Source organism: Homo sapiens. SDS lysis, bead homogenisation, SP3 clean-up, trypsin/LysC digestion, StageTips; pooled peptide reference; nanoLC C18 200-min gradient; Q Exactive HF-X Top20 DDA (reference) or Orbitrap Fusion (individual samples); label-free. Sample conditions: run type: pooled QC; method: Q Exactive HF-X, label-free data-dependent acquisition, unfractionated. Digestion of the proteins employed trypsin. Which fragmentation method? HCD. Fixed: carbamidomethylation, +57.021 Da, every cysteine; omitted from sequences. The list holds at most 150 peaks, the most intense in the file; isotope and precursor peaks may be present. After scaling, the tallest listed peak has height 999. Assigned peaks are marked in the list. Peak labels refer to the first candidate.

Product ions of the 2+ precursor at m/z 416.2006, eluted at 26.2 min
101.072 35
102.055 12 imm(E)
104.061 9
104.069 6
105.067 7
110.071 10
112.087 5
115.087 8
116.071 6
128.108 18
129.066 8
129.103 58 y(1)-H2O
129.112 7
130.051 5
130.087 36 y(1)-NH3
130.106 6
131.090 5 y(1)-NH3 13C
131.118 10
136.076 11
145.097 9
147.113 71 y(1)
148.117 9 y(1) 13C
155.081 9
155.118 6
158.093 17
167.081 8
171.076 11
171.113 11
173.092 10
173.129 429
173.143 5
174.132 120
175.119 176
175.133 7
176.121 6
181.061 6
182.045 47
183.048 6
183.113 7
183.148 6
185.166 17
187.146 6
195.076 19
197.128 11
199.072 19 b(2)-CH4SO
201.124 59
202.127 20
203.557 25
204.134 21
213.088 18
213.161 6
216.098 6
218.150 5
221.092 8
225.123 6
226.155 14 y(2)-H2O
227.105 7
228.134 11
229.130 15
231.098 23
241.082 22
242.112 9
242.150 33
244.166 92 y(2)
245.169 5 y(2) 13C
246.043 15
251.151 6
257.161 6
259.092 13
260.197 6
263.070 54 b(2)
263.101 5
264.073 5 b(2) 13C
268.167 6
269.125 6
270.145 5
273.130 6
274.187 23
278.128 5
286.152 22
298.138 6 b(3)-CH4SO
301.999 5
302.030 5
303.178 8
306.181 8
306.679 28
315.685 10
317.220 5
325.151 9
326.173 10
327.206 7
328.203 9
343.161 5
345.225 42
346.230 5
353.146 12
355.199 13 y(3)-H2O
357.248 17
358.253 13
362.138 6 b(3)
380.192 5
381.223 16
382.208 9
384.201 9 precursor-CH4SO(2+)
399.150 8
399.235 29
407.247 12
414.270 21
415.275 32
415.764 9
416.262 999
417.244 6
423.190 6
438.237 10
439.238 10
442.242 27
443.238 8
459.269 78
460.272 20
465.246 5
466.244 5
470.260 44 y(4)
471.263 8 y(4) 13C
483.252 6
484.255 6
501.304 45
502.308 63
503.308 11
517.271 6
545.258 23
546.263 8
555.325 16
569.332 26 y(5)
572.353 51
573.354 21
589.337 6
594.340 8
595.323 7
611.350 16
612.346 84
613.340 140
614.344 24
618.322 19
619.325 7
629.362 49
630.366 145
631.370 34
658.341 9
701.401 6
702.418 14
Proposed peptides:
1) DM[Oxidation]VPEPK 0.40